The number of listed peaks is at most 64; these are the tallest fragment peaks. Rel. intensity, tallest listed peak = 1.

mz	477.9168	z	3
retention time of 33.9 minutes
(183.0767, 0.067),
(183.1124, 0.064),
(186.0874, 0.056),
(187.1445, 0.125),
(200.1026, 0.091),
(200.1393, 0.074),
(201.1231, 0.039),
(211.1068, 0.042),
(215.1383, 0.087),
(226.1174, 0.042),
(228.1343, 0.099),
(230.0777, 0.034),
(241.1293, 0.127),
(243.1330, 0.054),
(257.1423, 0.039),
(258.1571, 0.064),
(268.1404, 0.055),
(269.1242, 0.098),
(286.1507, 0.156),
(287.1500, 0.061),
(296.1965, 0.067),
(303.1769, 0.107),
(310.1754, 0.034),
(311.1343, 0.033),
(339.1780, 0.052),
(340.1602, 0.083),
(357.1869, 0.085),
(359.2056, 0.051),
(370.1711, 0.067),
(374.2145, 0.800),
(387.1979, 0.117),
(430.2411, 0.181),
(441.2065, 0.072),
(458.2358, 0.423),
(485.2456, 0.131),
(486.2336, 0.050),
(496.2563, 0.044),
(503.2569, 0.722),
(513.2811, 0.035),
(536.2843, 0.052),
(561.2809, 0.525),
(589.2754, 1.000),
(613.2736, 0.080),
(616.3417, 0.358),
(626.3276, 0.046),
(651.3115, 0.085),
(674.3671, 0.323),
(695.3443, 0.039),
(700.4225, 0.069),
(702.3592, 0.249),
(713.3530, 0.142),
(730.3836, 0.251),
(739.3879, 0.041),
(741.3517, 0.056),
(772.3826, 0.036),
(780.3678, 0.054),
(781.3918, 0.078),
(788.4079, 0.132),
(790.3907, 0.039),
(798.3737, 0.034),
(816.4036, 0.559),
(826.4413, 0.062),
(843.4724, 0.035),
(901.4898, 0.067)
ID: TREAMLNLEAQR
Confidence: secure
Alternatives: none
PTMs: none | Formula: C58H102N20O20S | Calculated mass: 1430.7300 Da | Precursor error: -1.0 ppm | Bond coverage: 9 of 11 | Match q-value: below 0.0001 | Organism: Leishmania mexicana | Measured neutral mass: 1430.729 Da | Order not shown by the fragments: T1-R2, Q11-R12
Fragment matches:
200.1026,int. AQ
200.1393,int. LN-28
215.1383,int. LE-28
228.1343,int. LN
241.1293,b2-17
243.1330,int. LE
258.1571,b2
286.1507,y2-17
303.1769,y2
357.1869,y3-17
359.2056,a3
370.1711,b3-17
374.2145,y3
387.1979,b3
430.2411,a4
441.2065,b4-17
458.2358,b4
485.2456,y4-18
486.2336,y4-17
503.2569,y4
561.2809,a5
589.2754,b5
616.3417,y5
674.3671,a6
702.3592,b6
713.3530,y6-17
730.3836,y6
788.4079,a7
816.4036,b7
826.4413,y7-17
843.4724,y7

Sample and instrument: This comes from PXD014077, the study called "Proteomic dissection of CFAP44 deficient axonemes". Origin (species): Leishmania mexicana MHOM/GT/2001/U1103. Protease: trypsin. Tandem mass spectra were obtained on Q Exactive by means of HCD fragmentation.